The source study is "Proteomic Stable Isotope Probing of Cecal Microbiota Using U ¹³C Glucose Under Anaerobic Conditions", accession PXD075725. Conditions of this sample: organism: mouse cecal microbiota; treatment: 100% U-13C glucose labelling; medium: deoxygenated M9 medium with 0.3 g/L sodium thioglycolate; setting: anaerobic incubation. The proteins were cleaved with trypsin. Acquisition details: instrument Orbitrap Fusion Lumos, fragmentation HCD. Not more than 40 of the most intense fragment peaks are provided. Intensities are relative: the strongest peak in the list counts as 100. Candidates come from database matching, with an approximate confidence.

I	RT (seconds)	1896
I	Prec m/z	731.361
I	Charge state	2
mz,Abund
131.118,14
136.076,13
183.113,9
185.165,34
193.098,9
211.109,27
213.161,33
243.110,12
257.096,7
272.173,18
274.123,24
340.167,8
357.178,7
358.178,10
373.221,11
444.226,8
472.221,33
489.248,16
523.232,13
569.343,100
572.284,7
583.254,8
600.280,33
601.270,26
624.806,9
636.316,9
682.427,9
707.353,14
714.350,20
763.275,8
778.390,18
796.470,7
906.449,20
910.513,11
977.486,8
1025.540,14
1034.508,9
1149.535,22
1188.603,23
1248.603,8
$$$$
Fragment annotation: 272.173 -> y2, 373.221 -> y3, 569.343 -> y5, 682.427 -> y6, 796.470 -> y7, 910.513 -> y8, 1025.540 -> y9, 1188.603 -> y10, 274.123 -> b2, 763.275 -> b6-NH3, 136.076 -> imm. Y
Peptide: IC(cam)YDNNIPVTPR, confident, 99%
Formula: C63H100N18O20S
Intensity explained: 34%
Bond coverage: 8 of 11
Neutral mass: 1460.707 Da
Order taken from the database: I1-C2, P8-V9, P11-R12